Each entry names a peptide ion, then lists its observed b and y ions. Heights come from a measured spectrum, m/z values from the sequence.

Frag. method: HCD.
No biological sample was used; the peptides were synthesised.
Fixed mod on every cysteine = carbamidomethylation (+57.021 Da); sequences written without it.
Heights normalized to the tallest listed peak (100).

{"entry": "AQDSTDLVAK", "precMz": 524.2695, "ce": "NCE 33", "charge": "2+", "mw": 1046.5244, "peak_mz": [147.1128,200.1030,218.1499,315.1299,317.2183,367.2082,430.3024,488.7509,545.3293,646.3770,733.4091,848.4360], "abundance": [24,48,37,10,24,1,20,2,14,15,32,100], "ann": ["y1","b2","y2","b3","y3","y7++","y4","y9++","y5","y6","y7","y8"]}

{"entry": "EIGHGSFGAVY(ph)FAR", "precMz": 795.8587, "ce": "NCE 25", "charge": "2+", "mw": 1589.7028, "peak_mz": [175.1190,393.2245,437.2143,494.2358,636.2542,646.2846,674.7953,728.3362,731.3374,735.3226,806.3597,863.3811,1010.4495,1097.4816,1154.5031], "abundance": [9,6,33,7,12,65,94,8,21,11,8,41,21,32,100], "ann": ["y1","y3","b4","b5","y4","y11++","y12++","b7","y13++","y5","y6","y7","y8","y9","y10"]}

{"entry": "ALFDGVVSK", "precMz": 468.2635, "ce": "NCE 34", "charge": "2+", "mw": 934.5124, "peak_mz": [147.1128,185.1284,234.1448,333.2133,376.2029,432.2816,489.3031,604.3301,751.3985,864.4825], "abundance": [15,39,36,42,6,6,31,100,97,2], "ann": ["y1","b2","y2","y3","y7++","y4","y5","y6","y7","y8"]}